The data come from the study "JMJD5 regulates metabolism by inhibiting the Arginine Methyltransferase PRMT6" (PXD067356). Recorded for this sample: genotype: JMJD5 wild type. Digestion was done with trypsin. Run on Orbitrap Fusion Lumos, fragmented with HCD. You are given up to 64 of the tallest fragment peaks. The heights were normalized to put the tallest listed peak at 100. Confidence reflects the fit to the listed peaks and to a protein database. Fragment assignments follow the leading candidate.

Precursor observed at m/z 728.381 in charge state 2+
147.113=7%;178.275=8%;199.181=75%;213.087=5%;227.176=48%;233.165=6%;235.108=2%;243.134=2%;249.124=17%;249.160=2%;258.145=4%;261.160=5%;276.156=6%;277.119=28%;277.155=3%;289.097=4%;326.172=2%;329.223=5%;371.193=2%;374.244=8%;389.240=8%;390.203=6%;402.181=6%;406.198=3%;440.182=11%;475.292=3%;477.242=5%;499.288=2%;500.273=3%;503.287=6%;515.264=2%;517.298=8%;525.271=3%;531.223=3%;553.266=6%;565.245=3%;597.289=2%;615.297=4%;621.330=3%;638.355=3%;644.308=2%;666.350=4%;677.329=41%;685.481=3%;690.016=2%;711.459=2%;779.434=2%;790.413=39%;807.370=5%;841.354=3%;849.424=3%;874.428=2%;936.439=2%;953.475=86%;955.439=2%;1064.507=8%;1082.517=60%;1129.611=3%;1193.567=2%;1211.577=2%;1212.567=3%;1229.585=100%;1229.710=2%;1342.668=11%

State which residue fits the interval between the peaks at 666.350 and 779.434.
They sit 113.084 apart, and that matches leucine or isoleucine (L/I) (residue mass 113.084).

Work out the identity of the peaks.
y1 at 147.11, y2 at 276.16, y3 at 389.24, y4 at 517.30, y5 at 677.33, y6 at 790.41, y7 at 953.48, y7++ at 477.24, y8 at 1082.52, y9 at 1229.59, y9++ at 615.30, y10 at 1342.67, b2 at 227.18, b3 at 374.24, b4 at 503.29, b5 at 666.35, b6 at 779.43, y2-H2O at 258.15, y4-H2O at 499.29, y4-NH3 at 500.27, y8-H2O at 1064.51, y9-H2O at 1211.58, y9-NH3 at 1212.57, a2 at 199.18, a4 at 475.29, a5 at 638.36, internal LF-CO at 233.17, internal LE at 243.13, internal FE-CO at 249.12, internal YL-CO at 249.16, internal LF at 261.16, internal FE at 277.12, internal YL at 277.16, internal C[Carbamidomethyl]Q at 289.10, internal QLE at 371.19, internal LFE at 390.20, internal LC[Carbamidomethyl]Q at 402.18, internal EYL at 406.20, internal FEY at 440.18, internal LC[Carbamidomethyl]QL at 515.26, internal C[Carbamidomethyl]QLE at 531.22, internal LFEY at 553.27, internal YLC[Carbamidomethyl]Q at 565.25

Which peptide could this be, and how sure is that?
LLFEYLC[Carbamidomethyl]QLEK
Est. probability: 99%
Not ruled out: none found

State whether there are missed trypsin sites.
It has none.

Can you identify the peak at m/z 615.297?
mz=615.297; ion=y9++; description=the last 9 residues (FEYLCQLEK), charge 2+

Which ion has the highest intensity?
m/z 1229.585 is labelled y9, which refers to the last 9 residues (FEYLCQLEK), charge 1+.

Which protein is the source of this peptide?
TERF1-interacting nuclear factor 2 (TINF2, Q9BSI4, Homo sapiens), residues 150 to 160 (other genes whose proteins hold it: 1).